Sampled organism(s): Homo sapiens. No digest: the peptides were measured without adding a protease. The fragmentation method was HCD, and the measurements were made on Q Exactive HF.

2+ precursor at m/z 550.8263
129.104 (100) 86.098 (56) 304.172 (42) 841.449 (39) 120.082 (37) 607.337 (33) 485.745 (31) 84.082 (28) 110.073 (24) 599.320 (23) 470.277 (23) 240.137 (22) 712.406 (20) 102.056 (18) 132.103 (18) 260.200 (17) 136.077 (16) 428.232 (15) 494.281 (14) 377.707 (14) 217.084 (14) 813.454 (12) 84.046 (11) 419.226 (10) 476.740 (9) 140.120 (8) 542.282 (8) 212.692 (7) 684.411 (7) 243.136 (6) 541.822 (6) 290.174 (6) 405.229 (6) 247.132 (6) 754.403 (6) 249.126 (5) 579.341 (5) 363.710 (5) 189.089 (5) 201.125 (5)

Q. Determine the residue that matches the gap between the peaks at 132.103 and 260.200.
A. It works out to 128.097, which fits lysine (K) (residue mass 128.095).

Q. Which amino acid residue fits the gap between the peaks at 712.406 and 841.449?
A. The distance between the peaks is 129.043, which fits the residue mass of glutamate (E), 129.043.

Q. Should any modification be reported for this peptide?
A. No, none.

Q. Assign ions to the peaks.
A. 132.103 y_1 +L, 260.200 y_2 +K, 470.277 b_4, 599.320 b_5 +E, 712.406 b_6 +I, 841.449 b_7 +E, 684.411 a_6, 813.454 a_7, 541.822 precursor-H2O 2+, 84.046 immonium E-H2O, 84.082 immonium K-NH3, 86.098 immonium L/I, 102.056 immonium E

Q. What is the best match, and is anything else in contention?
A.
* RLAEEIEKL, 0.95